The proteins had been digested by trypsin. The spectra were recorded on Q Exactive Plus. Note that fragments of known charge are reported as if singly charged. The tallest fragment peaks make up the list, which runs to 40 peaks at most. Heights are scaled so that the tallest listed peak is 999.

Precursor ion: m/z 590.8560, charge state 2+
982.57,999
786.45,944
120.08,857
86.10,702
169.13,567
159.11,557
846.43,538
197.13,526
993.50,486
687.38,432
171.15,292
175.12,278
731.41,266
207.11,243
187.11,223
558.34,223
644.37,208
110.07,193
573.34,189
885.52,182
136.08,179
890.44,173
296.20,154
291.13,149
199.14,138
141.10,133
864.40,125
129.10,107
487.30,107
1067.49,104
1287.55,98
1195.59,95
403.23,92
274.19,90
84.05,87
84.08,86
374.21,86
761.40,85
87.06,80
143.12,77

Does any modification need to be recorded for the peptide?
None.

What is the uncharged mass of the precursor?
1179.697 Da, obtained as 2 × (m/z − 1.00728).

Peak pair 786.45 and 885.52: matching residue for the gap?
Peak-to-peak difference 99.07; matches valine (V), residue mass 99.07.

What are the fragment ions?
m/z 982.57: y9
m/z 786.45: y7
m/z 86.10: imm. L/I
m/z 169.13: internal VP-CO
m/z 197.13: internal VP
m/z 687.38: y6
m/z 171.15: a2
m/z 175.12: y1
m/z 558.34: y5
m/z 885.52: y8
m/z 296.20: b3
m/z 199.14: b2
m/z 487.30: y4
m/z 84.05: imm. E-H2O
m/z 374.21: y3

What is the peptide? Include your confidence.
VVPVVEAIAQR, probability 99%

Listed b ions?
b2 and b3.

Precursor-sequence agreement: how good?
Calculated m/z 590.8561 implies an error of -0.1 ppm.

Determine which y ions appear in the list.
y1, y3, y4, y5, y6, y7, y8 and y9.

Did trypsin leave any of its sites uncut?
No site was missed.